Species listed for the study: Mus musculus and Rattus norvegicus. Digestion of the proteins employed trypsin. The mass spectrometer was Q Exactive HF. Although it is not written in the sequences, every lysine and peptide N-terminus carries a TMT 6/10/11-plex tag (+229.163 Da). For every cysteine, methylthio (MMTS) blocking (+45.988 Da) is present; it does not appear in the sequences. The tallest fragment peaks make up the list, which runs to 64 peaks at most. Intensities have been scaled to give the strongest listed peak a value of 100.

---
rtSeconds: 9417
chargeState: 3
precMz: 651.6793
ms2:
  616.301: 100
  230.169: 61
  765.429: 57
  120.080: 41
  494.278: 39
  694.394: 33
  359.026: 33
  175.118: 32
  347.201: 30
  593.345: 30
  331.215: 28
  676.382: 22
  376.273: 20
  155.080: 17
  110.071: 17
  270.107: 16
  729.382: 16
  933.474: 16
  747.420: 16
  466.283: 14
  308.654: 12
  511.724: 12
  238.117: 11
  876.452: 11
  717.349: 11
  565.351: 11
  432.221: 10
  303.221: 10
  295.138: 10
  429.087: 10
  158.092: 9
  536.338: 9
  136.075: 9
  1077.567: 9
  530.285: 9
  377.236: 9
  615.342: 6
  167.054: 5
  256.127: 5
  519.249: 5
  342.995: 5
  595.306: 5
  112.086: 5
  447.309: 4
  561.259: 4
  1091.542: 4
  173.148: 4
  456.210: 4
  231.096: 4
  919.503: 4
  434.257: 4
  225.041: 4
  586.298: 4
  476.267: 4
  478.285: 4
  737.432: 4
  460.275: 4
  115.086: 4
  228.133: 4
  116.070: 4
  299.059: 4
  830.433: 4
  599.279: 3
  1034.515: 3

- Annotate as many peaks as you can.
  immonium R-NH3	112.086
immonium F	120.080
immonium Y	136.075
int(PG)	155.080
y1-NH3	158.092
y1	175.118
cleaved tag	230.169
int(PGT-H2O)	238.117
int(PGT)	256.127
int(PGD)	270.107
a1	303.221
y6++	308.654
b1	331.215
y3	347.201
a2	466.283
b2-H2O	476.267
b2	494.278
y5	519.249
a3	565.351
b3	593.345
y6-NH3	599.279
y6	616.301
b4-H2O	676.382
b4	694.394
y7	729.382
a5	737.432
b5-H2O	747.420
b5	765.429
y8	876.452
b7	919.503
y9	933.474
y10	1034.515
b9	1077.567
y11	1091.542

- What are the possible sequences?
  TYVTAPGTGFLPGDTAR - 99%